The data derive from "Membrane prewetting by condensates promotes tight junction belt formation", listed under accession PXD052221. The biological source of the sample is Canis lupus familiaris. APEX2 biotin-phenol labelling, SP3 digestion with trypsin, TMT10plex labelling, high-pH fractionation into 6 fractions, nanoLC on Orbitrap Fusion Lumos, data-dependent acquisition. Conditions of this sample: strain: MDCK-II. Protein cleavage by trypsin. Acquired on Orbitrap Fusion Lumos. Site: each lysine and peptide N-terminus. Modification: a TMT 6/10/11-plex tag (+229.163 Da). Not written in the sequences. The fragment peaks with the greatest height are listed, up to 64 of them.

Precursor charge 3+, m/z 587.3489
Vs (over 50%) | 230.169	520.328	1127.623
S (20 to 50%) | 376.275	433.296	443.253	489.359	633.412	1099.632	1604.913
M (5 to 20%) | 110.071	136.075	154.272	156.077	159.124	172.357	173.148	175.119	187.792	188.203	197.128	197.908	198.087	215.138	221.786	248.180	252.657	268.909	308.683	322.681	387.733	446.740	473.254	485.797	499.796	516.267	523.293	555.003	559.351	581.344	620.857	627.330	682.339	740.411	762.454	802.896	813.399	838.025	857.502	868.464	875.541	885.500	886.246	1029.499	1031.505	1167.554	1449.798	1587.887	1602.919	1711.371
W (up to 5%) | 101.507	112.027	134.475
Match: EREIQLEISGK, very strong, 98%
Modifications: only the fixed ones
Elemental formula: C71[13C]8H136N18[15N]2O24
Theoretical neutral mass: 1759.0245 Da
Error: +0.2 ppm
Matched intensity: 57%
Backbone bonds with an ion: 7 of 10
Protein's organism: Canis lupus
Neutral mass: 1759.025 Da
Peaks accounted for:
230.169 intact tag
322.681 b3^2+
376.275 y1
433.296 y2
443.253 b5^2+
499.796 b6^2+
520.328 y3
581.344 precursor-H2O^3+
620.857 b8^2+
627.330 b3-NH3
633.412 y4
740.411 b4-NH3
762.454 y5
857.502 a5
868.464 b5-NH3
875.541 y6
885.500 b5
1099.632 a7
1127.623 b7